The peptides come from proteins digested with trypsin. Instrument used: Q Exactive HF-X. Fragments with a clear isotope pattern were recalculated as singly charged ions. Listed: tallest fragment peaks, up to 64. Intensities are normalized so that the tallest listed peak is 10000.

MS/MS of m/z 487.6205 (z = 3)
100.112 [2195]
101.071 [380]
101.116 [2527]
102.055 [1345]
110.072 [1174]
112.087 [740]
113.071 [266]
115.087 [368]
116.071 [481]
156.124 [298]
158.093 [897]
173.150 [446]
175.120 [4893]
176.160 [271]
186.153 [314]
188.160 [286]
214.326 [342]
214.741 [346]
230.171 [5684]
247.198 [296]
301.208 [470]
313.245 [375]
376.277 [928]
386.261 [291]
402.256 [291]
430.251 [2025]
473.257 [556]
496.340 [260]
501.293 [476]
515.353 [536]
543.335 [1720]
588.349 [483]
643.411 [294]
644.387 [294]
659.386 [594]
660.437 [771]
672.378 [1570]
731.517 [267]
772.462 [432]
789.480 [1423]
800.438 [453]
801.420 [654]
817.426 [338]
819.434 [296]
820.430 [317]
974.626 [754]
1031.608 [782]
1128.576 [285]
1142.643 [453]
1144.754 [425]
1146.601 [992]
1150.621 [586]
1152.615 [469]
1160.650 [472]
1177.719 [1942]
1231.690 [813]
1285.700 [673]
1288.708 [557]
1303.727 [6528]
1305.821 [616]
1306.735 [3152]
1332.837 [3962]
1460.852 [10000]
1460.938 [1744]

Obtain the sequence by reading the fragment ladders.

The 3+ precursor at m/z 487.6205 corresponds to a neutral mass of 1459.840 Da.

Stepping through the y ions from the C-terminus, beginning from water plus a proton (19.018):
y1 175.120: +156.102 = R
y3 660.437: +485.317 = perhaps K(+229.16) + Q (order unknown)
y4 789.480: +129.043 = E
y6 1031.608: +242.128 = perhaps E + L/I (order unknown)
y7 1160.650: +129.042 = E
Between the last y ion and the whole peptide (MH+): 300.20 = A with the terminal +229.16

Take a proton (1.007) as the start and read the b series from the N-terminus:
b1 301.208: +300.201 = A with the terminal +229.16
b2 430.251: +129.043 = E
b3 543.335: +113.084 = L/I
b4 672.378: +129.043 = E
b5 801.420: +129.042 = E
Mass difference, last b ion to MH+ minus H2O: 641.42 = residues left unassigned

That gives [TMT6plex]-AELEE[485.317]R; these steps do not settle the rest. Mass does not tell L from I, so L stands for either.

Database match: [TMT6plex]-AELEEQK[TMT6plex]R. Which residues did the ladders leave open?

Gap 485.317 -> QK[TMT6plex] (485.316)
The peptide's calculated mass is 1459.840 Da.

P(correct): 0.99
What each peak is: immonium Q = 101.071, immonium E = 102.055, immonium R-NH3 = 112.087, y1-NH3 = 158.093, y1 = 175.120, whole tag = 230.171, b1 = 301.208, a2 = 402.256, b2 = 430.251, y2-NH3 = 515.353, b3 = 543.335, y3-NH3 = 643.411, a4 = 644.387, y3 = 660.437, b4 = 672.378, y4 = 789.480, b5 = 801.420, y6 = 1031.608, y7-H2O = 1142.643, y7 = 1160.650, p = 1460.852